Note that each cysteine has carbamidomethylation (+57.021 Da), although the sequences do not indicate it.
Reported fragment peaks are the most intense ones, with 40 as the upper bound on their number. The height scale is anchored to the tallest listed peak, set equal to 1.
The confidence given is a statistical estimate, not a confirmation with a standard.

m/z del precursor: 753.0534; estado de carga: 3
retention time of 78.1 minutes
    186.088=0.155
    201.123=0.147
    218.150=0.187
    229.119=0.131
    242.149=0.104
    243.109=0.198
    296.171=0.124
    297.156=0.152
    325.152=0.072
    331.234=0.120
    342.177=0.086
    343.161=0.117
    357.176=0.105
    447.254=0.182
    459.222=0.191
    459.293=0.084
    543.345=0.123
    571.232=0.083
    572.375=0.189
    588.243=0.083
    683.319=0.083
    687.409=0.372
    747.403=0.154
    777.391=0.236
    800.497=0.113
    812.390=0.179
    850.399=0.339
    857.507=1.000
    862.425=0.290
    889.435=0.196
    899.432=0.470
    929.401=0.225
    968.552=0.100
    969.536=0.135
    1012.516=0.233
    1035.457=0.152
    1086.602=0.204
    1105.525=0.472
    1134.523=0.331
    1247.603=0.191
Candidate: ANGVMNINDLETQGIDLQIAK
Posterior probability: 99%
Modified residues: none
Molecular formula: C95H161N27O34S
Calculated monoisotopic mass: 2256.1420 Da
Precursor mass error: -1.6 ppm
Backbone bonds with an ion: 12 of 20
Protein: Uncharacterized protein (SMACR_00711, A0A8S8ZSX0)
Residues: 37-57
Organism: Sordaria macrospora
Residues whose order the peaks leave open: A1-N2, M5-D9, L10-E11, T12-Q13, A20-K21
Identified fragments: 218.150 y2+, 331.234 y3+, 459.293 y4+, 572.375 y5+, 687.409 y6+, 800.497 y7+, 857.507 y8+, 1086.602 y10+, 186.088 b2+, 243.109 b3+, 342.177 b4+, 929.401 b9+, 201.123 y2-NH3+, 968.552 y9-NH3+, 325.152 b4-NH3+, 683.319 b7-NH3+, 229.119 int DL, 242.149 int LQ, 343.161 int IND, 357.176 int DLQ

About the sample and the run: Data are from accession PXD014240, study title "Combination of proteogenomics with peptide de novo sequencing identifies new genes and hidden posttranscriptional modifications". Taxon: Sordaria macrospora. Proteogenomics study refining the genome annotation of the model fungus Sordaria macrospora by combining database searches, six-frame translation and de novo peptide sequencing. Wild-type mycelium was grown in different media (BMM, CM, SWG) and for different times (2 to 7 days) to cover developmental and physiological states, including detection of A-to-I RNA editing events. Sample conditions: strain: R19027 (wild type); genotype: wild type; genome: PRJNA391581; material: mycelium; time: 7 days; medium: BMM liquid medium; method: trypsin digestion, pH 8. The enzyme used for digestion was trypsin.